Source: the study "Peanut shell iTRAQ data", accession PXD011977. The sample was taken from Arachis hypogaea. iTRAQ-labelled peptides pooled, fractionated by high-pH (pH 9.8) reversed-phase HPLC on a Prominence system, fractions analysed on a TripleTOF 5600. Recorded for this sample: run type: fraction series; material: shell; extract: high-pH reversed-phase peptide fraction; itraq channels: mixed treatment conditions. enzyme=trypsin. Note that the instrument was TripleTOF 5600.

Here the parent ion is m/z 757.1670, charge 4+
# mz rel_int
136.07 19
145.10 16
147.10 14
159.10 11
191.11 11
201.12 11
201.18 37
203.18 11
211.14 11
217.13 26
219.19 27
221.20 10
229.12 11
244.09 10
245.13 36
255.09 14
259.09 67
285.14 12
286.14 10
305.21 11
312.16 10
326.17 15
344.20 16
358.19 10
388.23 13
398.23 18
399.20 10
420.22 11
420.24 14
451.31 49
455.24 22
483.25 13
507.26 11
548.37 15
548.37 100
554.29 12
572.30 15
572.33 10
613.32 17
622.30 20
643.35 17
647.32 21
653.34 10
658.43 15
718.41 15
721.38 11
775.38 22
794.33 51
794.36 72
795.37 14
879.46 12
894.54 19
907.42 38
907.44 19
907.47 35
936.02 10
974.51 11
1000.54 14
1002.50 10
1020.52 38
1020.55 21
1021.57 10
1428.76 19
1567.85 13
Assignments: GDL internal = 286.14, whole tag = 305.21, PFV internal = 344.20, b_1 = 420.24, y_1 = 451.31, b_2 = 507.26, y_2 = 548.37, PFVLD internal = 572.30, b_3 = 622.30, b_5 = 794.36, y_5 = 894.54, b_6 = 907.42, b_7-H2O = 1002.50, b_7 = 1020.52
Top candidate: (itraq8)-DSDGDLLPFVLDALNEIAFQPK(itraq8)
Reliability: high
Precursor mass error: +4.0 ppm
Explained intensity: 33%
Observed mass: 3024.639 Da